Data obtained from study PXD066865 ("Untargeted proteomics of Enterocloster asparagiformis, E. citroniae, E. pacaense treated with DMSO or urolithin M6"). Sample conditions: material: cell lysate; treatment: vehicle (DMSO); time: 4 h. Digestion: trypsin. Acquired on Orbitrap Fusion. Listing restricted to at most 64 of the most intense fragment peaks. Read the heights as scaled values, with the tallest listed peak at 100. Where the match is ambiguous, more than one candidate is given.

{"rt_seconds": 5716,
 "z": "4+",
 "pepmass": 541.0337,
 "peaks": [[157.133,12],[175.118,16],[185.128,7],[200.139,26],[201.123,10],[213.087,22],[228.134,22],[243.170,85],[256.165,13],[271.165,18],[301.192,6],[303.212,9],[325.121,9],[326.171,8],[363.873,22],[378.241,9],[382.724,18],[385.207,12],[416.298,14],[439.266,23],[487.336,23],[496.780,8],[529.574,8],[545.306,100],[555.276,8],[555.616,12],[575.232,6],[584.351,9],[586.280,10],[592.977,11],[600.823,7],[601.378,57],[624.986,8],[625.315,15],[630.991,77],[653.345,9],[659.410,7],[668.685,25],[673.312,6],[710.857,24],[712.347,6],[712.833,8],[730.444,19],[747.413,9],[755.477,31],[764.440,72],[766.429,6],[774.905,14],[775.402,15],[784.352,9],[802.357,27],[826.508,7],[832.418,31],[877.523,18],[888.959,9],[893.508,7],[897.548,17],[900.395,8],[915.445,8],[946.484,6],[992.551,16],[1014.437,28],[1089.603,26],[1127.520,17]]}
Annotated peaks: none
Call: no reliable match
Precursor neutral mass: 2160.106 Da